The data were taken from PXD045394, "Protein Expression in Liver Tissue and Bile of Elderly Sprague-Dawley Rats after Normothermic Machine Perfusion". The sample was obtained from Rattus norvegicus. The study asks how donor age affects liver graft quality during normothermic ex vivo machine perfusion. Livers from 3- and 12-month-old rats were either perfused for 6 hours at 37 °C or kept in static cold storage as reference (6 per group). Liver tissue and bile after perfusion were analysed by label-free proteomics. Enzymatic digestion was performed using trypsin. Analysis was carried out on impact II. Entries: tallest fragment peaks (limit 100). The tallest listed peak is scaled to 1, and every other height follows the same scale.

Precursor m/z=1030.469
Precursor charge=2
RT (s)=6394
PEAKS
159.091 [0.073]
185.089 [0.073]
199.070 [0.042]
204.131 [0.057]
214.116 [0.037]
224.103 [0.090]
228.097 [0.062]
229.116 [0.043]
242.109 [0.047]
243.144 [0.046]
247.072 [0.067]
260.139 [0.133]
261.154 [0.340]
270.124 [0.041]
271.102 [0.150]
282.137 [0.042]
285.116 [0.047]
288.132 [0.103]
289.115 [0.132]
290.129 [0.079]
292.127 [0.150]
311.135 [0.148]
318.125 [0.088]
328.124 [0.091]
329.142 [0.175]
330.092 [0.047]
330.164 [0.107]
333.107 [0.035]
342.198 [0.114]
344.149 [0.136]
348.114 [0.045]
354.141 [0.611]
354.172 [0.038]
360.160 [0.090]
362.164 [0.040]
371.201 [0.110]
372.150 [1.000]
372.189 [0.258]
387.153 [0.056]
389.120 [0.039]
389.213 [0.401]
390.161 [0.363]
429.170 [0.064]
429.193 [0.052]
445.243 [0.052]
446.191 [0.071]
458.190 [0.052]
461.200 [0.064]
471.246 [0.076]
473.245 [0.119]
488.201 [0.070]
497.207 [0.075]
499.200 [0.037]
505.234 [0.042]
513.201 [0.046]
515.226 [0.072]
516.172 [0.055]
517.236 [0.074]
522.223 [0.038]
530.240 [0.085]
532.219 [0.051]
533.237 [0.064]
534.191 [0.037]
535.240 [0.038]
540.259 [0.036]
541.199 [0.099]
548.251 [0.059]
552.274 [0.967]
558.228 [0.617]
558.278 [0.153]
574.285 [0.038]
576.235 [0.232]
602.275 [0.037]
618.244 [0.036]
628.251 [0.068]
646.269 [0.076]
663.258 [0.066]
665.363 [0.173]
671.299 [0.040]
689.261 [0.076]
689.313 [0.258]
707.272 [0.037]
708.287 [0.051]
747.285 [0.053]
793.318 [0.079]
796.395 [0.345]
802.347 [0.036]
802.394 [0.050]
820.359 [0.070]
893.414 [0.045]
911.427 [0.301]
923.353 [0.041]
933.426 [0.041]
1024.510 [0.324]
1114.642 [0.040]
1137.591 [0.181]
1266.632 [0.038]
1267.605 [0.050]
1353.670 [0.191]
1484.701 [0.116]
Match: (carb)-SGTTWMSEILDMIYQGGK
Est. probability: 0.90
Modifications: carbamylation on the N-terminus
Formula: C89H138N22O30S2
Theoretical neutral mass: 2058.9391 Da
Backbone bonds with an ion: 14 of 17
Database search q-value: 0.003
Protein match: Sulfotransferase 1A1 (Sult1a1, P17988)
Protein positions: 45-62
Organism: Rattus norvegicus
Measured neutral mass: 2058.923 Da
Fragment assignments: 159.091: immonium W, 204.131: y2, 229.116: LD internal, 243.144: y3-H2O, 247.072: DM internal, 260.139: TW-CO internal, 261.154: y3, 270.124: TW-H2O internal, 271.102: b3-H2O, 288.132: TW internal, 289.115: b3, 290.129: WM-CO internal, 292.127: YQ internal, 318.125: WM internal, 330.164: SEI internal, 342.198: ILD internal, 362.164: a4, 371.201: y4-H2O, 372.150: b4-H2O, 372.189: y4-NH3, 389.213: y4, 390.161: b4, 471.246: EILD internal, 535.240: y5-NH3, 552.274: y5, 558.228: b5-H2O, 576.235: b5, 665.363: y6, 689.261: b6-H2O, 707.272: b6, 796.395: y7, 893.414: y8-H2O, 911.427: y8, 923.353: b8, 1024.510: y9, 1137.591: y10, 1266.632: y11, 1353.670: y12, 1484.701: y13